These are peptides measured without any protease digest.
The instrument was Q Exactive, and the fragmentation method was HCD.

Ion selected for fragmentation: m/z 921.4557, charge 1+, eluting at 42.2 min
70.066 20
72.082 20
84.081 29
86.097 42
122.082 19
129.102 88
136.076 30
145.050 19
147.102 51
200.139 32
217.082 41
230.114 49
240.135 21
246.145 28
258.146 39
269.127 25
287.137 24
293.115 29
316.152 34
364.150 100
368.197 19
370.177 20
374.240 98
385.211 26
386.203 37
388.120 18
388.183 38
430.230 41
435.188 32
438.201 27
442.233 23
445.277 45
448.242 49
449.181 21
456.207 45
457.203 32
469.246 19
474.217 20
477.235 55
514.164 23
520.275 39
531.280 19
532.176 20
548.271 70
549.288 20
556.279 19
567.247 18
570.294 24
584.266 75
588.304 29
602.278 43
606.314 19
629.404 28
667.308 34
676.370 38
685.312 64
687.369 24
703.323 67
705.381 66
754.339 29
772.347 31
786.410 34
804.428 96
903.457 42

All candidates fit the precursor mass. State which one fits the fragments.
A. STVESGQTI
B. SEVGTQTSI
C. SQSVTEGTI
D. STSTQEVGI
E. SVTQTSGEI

Candidate B. Matched b and y ions stand at 0 for A, 9 for B, 0 for C, 0 for D and 0 for E.

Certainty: 0.99
Assigned peaks: 584.266 b6-H2O+, 703.323 b7+, 705.381 y7+, 685.312 b7-H2O+, 448.242 y4+, 456.207 b5-H2O+, 602.278 b6+, 86.097 imm(L/I), 903.457 precursor-H2O+, 217.082 b2+, 430.230 y4-H2O+, 258.146 internal-VGT, 388.183 internal-GTQT, 386.203 internal-VGTQ, 316.152 b3+, 772.347 b8-H2O+, 588.304 y6-H2O+, 269.127 internal-GTQ-H2O, 287.137 internal-GTQ, 687.369 y7-H2O+, 240.135 internal-VGT-H2O, 549.288 y5+, 72.082 imm(V), 474.217 b5+, 606.314 y6+, 531.280 y5-H2O+